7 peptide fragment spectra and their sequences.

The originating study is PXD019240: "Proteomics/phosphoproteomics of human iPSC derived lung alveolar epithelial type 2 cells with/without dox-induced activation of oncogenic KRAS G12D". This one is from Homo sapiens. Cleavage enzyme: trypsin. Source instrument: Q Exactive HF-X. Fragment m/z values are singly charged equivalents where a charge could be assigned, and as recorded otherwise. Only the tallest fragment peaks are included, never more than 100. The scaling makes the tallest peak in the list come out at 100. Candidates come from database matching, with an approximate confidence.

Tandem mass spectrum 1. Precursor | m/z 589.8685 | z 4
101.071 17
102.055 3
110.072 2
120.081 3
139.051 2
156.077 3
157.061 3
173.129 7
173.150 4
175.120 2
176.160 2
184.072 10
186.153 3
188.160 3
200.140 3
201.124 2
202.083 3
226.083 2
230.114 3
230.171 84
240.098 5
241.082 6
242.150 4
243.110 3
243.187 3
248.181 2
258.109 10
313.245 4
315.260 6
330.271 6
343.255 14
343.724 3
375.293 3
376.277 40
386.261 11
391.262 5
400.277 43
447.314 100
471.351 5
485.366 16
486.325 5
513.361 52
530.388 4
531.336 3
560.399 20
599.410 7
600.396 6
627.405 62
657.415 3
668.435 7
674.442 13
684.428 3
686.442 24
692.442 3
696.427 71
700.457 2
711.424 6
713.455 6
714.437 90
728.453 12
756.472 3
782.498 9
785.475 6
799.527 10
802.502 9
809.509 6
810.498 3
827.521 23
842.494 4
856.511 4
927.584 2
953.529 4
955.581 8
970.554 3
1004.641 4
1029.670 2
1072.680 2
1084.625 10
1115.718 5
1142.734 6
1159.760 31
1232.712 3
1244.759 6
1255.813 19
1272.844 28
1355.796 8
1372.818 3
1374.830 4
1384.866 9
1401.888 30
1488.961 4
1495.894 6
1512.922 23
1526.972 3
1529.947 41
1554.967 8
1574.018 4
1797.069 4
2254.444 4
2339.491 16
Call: [TMT6plex]-LGINSLQELK[TMT6plex]QNIAK[TMT6plex] (prob. 0.99)
Ion assignments: 376.277 -> y1 +K[TMT6plex]; 447.314 -> y2 +A; 560.399 -> y3 +I; 674.442 -> y4 +N; 802.502 -> y5 +Q; 1159.760 -> y6 +K[TMT6plex]; 1272.844 -> y7 +L; 1401.888 -> y8 +E; 1529.947 -> y9 +Q; 343.255 -> b1 +[TMT6plex]-L; 400.277 -> b2 +G; 513.361 -> b3 +I; 627.405 -> b4 +N; 714.437 -> b5 +S; 827.521 -> b6 +L; 955.581 -> b7 +Q; 1084.625 -> b8 +E; 1554.967 -> b10 +LK[TMT6plex]; 1797.069 -> b12 +QN; 657.415 -> y4-NH3; 785.475 -> y5-NH3; 1142.734 -> y6-NH3; 1255.813 -> y7-NH3; 1384.866 -> y8-NH3; 692.442 -> y8-H2O++; 1512.922 -> y9-NH3; 756.472 -> y9-H2O++; 696.427 -> b5-H2O; 809.509 -> b6-H2O; 810.498 -> b6-NH3; 315.260 -> a1; 485.366 -> a3; 599.410 -> a4; 686.442 -> a5; 799.527 -> a6; 927.584 -> a7; 1526.972 -> a10; 173.129 -> SL-CO internal; 184.072 -> NS-H2O internal; 201.124 -> SL internal; 202.083 -> NS internal; 230.114 -> QE-CO internal; 240.098 -> QE-H2O internal; 242.150 -> LQ internal; 243.110 -> QN internal; 258.109 -> QE internal; 471.351 -> LK[TMT6plex] internal; 486.325 -> K[TMT6plex]Q internal; 600.396 -> ELK[TMT6plex] internal; 713.455 -> LK[TMT6plex]QN internal; 728.453 -> QELK[TMT6plex] internal; 101.071 -> imm Q; 102.055 -> imm E; 230.171 -> tag ion

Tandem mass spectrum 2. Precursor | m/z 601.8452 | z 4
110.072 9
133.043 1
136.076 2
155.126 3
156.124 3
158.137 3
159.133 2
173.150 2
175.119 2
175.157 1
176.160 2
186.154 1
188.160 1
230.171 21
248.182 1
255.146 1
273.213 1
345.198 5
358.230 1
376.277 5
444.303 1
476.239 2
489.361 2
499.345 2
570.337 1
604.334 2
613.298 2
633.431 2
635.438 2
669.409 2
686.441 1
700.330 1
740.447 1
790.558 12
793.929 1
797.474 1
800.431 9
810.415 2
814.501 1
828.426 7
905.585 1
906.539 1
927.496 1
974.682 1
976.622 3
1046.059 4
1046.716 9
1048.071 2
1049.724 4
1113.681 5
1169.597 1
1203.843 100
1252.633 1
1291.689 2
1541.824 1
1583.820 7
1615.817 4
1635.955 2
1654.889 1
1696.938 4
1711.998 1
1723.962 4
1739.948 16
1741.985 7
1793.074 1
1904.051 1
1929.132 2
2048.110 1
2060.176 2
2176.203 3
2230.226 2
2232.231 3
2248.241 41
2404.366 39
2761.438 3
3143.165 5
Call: [TMT6plex]-DMHSAYK[TMT6plex]HADGK[TMT6plex]K[TMT6plex] (prob. 0.90)
Ion assignments: 376.277 -> y1 +K[TMT6plex]; 790.558 -> y3 +GK[TMT6plex]; 905.585 -> y4 +D; 976.622 -> y5 +A; 1113.681 -> y6 +H; 1929.132 -> y11; 2060.176 -> y12 +M; 345.198 -> b1 +[TMT6plex]-D; 476.239 -> b2 +M; 613.298 -> b3 +H; 700.330 -> b4 +S; 1291.689 -> b7 +AYK[TMT6plex]; 2404.366 -> precursor; 110.072 -> imm H; 136.076 -> imm Y; 230.171 -> tag ion

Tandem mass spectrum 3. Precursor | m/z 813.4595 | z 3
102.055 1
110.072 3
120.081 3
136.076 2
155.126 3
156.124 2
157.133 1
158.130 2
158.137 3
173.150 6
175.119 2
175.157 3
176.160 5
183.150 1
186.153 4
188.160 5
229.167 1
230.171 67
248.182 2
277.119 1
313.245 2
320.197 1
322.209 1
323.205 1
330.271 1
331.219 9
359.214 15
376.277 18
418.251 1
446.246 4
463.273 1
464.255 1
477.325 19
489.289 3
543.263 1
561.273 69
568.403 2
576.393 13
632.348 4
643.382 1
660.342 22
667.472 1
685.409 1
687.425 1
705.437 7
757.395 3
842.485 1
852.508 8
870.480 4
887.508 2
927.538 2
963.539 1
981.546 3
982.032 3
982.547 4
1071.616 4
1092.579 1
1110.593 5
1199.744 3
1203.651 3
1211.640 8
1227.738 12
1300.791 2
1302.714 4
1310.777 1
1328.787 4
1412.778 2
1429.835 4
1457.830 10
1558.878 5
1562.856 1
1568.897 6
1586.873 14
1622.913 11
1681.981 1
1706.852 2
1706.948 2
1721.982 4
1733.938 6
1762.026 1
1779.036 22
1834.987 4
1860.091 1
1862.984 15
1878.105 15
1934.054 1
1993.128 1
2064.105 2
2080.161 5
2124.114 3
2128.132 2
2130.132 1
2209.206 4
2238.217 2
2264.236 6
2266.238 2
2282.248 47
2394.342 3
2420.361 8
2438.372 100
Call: [TMT6plex]-ESDVPLK[TMT6plex]TEEFEVTK[TMT6plex] (prob. 0.99)
Ion assignments: 376.277 -> y1 +K[TMT6plex]; 477.325 -> y2 +T; 576.393 -> y3 +V; 705.437 -> y4 +E; 852.508 -> y5 +F; 981.546 -> y6 +E; 1110.593 -> y7 +E; 1211.640 -> y8 +T; 1568.897 -> y9 +K[TMT6plex]; 1681.981 -> y10 +L; 1779.036 -> y11 +P; 1878.105 -> y12 +V; 1993.128 -> y13 +D; 2080.161 -> y14 +S; 359.214 -> b1 +[TMT6plex]-E; 446.246 -> b2 +S; 561.273 -> b3 +D; 660.342 -> b4 +V; 757.395 -> b5 +P; 870.480 -> b6 +L; 1227.738 -> b7 +K[TMT6plex]; 1328.787 -> b8 +T; 1457.830 -> b9 +E; 1586.873 -> b10 +E; 1733.938 -> b11 +F; 1862.984 -> b12 +E; 687.425 -> y4-H2O; 963.539 -> y6-H2O; 1092.579 -> y7-H2O; 1860.091 -> y12-H2O; 543.263 -> b3-H2O; 1310.777 -> b8-H2O; 331.219 -> a1; 418.251 -> a2; 632.348 -> a4; 842.485 -> a6; 1199.744 -> a7; 1300.791 -> a8; 1429.835 -> a9; 1558.878 -> a10; 1834.987 -> a12; 2438.372 -> precursor; 277.119 -> EF internal; 568.403 -> PLK[TMT6plex] internal; 667.472 -> VPLK[TMT6plex] internal; 927.538 -> PLK[TMT6plex]TEE internal; 102.055 -> imm E; 120.081 -> imm F; 230.171 -> tag ion; 982.547 -> y6 M+1

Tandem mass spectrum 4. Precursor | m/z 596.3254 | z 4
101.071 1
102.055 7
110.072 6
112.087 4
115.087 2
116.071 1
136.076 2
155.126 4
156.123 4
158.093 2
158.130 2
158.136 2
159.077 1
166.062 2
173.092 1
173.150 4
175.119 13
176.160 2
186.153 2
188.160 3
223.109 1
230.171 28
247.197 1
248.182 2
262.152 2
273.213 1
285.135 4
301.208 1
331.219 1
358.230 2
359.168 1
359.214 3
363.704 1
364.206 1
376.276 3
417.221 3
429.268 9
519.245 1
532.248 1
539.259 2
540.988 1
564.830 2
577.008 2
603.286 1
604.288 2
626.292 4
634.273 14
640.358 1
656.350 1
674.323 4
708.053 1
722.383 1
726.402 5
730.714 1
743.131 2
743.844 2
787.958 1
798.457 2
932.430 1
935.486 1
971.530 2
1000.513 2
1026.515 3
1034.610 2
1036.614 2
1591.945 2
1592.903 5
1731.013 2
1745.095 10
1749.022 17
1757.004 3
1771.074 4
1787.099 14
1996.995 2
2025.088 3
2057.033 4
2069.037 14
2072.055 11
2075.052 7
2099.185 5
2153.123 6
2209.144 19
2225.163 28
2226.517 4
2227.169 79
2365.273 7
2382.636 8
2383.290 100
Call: [TMT6plex]-EC[Carbamidomethyl]DITK[TMT6plex]GK[TMT6plex]HSYNSR (prob. 0.90)
Ion assignments: 175.119 -> y1 +R; 262.152 -> y2 +S; 539.259 -> y4 +YN; 626.292 -> y5 +S; 1749.022 -> y11; 359.214 -> b1 +[TMT6plex]-E; 519.245 -> b2 +C[Carbamidomethyl]; 634.273 -> b3 +D; 1757.004 -> b9; 158.093 -> y1-NH3; 359.168 -> y3-NH3; 1731.013 -> y11-H2O; 331.219 -> a1; 102.055 -> imm E; 110.072 -> imm H; 112.087 -> imm R-NH3; 136.076 -> imm Y; 230.171 -> tag ion

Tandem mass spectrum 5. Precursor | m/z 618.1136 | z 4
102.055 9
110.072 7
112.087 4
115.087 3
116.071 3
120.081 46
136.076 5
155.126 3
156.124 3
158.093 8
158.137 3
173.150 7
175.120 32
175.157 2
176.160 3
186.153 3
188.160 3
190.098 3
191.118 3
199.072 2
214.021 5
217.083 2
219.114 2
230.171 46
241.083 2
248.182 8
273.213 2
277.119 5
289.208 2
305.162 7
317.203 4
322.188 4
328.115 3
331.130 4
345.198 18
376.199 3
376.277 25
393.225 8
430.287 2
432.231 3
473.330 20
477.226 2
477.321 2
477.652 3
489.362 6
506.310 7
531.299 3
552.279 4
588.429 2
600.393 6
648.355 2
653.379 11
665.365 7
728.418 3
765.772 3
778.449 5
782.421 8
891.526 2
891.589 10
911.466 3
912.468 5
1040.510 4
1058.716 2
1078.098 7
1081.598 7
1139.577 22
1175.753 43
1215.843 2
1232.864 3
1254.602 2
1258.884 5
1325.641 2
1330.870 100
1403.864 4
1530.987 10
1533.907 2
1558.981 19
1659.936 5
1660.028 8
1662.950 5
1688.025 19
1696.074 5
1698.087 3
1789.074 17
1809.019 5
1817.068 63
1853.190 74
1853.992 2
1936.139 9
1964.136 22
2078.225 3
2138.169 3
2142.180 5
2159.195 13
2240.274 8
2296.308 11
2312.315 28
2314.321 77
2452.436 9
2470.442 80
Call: [TMT6plex]-SLK[TMT6plex]K[TMT6plex]ADVEEEFLAFR (prob. 0.99)
Ion assignments: 175.120 -> y1 +R; 322.188 -> y2 +F; 393.225 -> y3 +A; 506.310 -> y4 +L; 653.379 -> y5 +F; 782.421 -> y6 +E; 911.466 -> y7 +E; 1040.510 -> y8 +E; 1139.577 -> y9 +V; 1254.602 -> y10 +D; 1325.641 -> y11 +A; 317.203 -> b1 +[TMT6plex]-S; 430.287 -> b2 +L; 1215.843 -> b5 +K[TMT6plex]K[TMT6plex]A; 1330.870 -> b6 +D; 477.321 -> b7+++ +V; 1558.981 -> b8 +E; 1688.025 -> b9 +E; 1817.068 -> b10 +E; 1964.136 -> b11 +F; 158.093 -> y1-NH3; 305.162 -> y2-NH3; 376.199 -> y3-NH3; 289.208 -> a1; 1530.987 -> a8; 1660.028 -> a9; 1789.074 -> a10; 1936.139 -> a11; 102.055 -> imm E; 112.087 -> imm R-NH3; 120.081 -> imm F; 230.171 -> tag ion; 477.652 -> b7+++ M+1

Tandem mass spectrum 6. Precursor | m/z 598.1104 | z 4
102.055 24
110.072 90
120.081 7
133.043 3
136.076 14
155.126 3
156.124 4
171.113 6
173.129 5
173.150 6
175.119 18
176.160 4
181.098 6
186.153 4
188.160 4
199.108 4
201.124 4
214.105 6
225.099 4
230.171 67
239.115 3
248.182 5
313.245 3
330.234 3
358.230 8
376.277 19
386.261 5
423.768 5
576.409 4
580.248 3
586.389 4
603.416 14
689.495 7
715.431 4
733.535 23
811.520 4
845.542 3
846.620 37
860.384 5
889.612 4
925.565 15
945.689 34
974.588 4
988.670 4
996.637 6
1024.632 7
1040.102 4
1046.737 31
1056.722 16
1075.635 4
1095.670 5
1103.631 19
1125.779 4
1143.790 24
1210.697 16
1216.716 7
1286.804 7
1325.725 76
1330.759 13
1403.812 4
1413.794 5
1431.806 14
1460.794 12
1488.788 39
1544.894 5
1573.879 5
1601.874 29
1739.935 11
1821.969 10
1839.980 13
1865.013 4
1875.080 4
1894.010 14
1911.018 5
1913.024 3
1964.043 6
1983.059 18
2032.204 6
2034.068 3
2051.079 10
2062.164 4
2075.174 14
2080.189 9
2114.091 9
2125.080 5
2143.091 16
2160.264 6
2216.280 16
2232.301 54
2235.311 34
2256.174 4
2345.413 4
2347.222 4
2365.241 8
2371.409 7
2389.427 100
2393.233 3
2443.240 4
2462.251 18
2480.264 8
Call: [TMT6plex]-QMK[TMT6plex]QEINTLLEAK[TMT6plex]R (prob. 0.90)
Ion assignments: 175.119 -> y1 +R; 603.416 -> y3 +AK[TMT6plex]; 845.542 -> y5 +LE; 1286.804 -> y9; 2032.204 -> y13; 358.230 -> b1 +[TMT6plex]-Q; 423.768 -> b3++ +MK[TMT6plex]; 974.588 -> b4 +Q; 1103.631 -> b5 +E; 1216.716 -> b6 +I; 1330.759 -> b7 +N; 1431.806 -> b8 +T; 1544.894 -> b9 +L; 586.389 -> y3-NH3; 715.431 -> y4-NH3; 1413.794 -> b8-H2O; 330.234 -> a1; 1075.635 -> a5; 1403.812 -> a8; 2389.427 -> precursor; 102.055 -> imm E; 230.171 -> tag ion

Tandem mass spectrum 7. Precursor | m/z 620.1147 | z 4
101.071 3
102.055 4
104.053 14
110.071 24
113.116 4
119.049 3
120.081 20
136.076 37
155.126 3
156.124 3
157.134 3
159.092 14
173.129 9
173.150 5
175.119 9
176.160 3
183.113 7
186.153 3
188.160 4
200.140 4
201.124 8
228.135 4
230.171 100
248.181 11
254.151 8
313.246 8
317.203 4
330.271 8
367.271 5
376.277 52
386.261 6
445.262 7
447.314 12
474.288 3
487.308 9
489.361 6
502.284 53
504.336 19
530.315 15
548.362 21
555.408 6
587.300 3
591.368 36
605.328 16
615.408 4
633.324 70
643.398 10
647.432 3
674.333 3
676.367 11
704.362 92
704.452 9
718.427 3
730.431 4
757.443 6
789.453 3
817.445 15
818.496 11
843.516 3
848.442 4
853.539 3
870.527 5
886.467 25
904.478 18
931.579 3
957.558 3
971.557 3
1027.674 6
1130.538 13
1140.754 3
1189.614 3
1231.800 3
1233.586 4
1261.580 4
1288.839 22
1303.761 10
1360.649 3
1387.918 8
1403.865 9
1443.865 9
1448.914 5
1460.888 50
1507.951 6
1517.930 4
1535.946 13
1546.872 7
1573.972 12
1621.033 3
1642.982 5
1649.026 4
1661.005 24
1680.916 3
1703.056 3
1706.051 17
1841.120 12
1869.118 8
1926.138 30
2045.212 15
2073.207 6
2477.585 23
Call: [TMT6plex]-SQGMALSLGDK[TMT6plex]INLSQK[TMT6plex] (prob. 0.99)
Ion assignments: 376.277 -> y1 +K[TMT6plex]; 504.336 -> y2 +Q; 591.368 -> y3 +S; 704.452 -> y4 +L; 818.496 -> y5 +N; 931.579 -> y6 +I; 1288.839 -> y7 +K[TMT6plex]; 1403.865 -> y8 +D; 1460.888 -> y9 +G; 1573.972 -> y10 +L; 1661.005 -> y11 +S; 317.203 -> b1 +[TMT6plex]-S; 445.262 -> b2 +Q; 502.284 -> b3 +G; 633.324 -> b4 +M; 704.362 -> b5 +A; 817.445 -> b6 +L; 904.478 -> b7 +S; 1189.614 -> b10 +LGD; 1546.872 -> b11 +K[TMT6plex]; 487.308 -> y2-NH3; 1443.865 -> y9-NH3; 1642.982 -> y11-H2O; 886.467 -> b7-H2O; 474.288 -> a3; 605.328 -> a4; 676.367 -> a5; 789.453 -> a6; 173.129 -> LS-CO internal; 183.113 -> LS-H2O internal; 200.140 -> IN-CO internal; 201.124 -> LS internal; 228.135 -> IN internal; 530.315 -> GDK[TMT6plex] internal; 643.398 -> LGDK[TMT6plex] internal; 101.071 -> imm Q; 104.053 -> imm M; 230.171 -> tag ion